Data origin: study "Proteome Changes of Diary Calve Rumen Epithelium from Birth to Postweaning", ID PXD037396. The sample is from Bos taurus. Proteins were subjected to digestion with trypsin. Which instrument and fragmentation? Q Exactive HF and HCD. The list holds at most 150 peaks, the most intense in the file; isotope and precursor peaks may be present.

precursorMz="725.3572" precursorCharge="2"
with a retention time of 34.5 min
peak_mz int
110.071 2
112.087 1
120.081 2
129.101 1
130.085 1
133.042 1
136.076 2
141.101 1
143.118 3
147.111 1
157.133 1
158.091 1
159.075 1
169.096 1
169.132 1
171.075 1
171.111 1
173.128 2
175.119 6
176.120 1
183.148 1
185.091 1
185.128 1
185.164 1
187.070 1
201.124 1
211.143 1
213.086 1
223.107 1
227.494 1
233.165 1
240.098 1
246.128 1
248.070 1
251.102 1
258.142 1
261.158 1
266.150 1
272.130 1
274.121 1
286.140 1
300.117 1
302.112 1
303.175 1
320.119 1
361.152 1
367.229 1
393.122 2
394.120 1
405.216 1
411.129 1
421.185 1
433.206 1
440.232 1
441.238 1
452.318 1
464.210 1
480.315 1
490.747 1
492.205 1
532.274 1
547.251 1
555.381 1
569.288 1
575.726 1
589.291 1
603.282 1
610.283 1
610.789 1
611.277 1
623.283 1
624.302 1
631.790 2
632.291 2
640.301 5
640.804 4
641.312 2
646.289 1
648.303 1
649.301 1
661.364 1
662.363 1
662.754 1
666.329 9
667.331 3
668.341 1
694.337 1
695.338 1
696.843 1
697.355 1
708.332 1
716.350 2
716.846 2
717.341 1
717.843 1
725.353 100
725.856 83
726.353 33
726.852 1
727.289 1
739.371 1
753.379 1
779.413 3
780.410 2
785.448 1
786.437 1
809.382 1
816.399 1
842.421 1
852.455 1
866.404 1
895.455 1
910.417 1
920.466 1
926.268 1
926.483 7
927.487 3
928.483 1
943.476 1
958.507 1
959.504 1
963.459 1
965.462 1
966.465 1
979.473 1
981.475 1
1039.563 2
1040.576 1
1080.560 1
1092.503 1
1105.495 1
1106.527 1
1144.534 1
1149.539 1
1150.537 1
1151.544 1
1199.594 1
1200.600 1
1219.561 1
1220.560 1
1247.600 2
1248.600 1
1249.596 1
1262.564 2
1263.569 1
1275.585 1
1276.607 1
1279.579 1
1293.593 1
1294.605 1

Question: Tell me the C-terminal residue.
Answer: The residue is arginine (R).

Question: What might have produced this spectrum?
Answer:
- YSC[Carbamidomethyl]IFLPEHAGR (confidence 90%)

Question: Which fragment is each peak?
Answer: imm H at 110.071 | imm R-NH3 at 112.087 | imm F at 120.081 | imm C(cam) at 133.042 | imm Y at 136.076 | y1-NH3 at 158.091 | y1 at 175.119 | y1 13C at 176.120 | a2 at 223.107 | b2 at 251.102 | y3 at 303.175 | internal-SC[Carbamidomethyl]I at 361.152 | b3-H2O at 393.122 | b3 at 411.129 | y4 at 440.232 | y4 13C at 441.238 | y6 at 666.329 | y6 13C at 667.331 | parent-H2O 2+ at 716.350 | parent-H2O 2+ 13C at 716.846 | parent-H2O 2+ 13C2 at 717.341 | parent-H2O 2+ 13C3 at 717.843 | parent 2+ at 725.353 | parent 2+ 13C at 725.856 | parent 2+ 13C2 at 726.353 | parent 2+ 13C3 at 726.852 | y7 at 779.413 | y7 13C at 780.410 | y8 at 926.483 | y8 13C at 927.487 | y8 13C2 at 928.483 | y9 at 1039.563 | y9 13C at 1040.576 | y10 at 1199.594 | y10 13C at 1200.600 | b11 at 1275.585

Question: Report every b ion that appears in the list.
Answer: b2, b3 and b11.

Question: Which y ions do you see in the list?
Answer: y1, y3, y4, y6, y7, y8, y9 and y10.

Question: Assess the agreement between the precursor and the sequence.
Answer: The m/z calculates to 725.3508, so the error is +8.8 ppm.

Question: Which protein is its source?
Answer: Basigin (BSG, A0AAA9SSZ2), residues 134 to 145.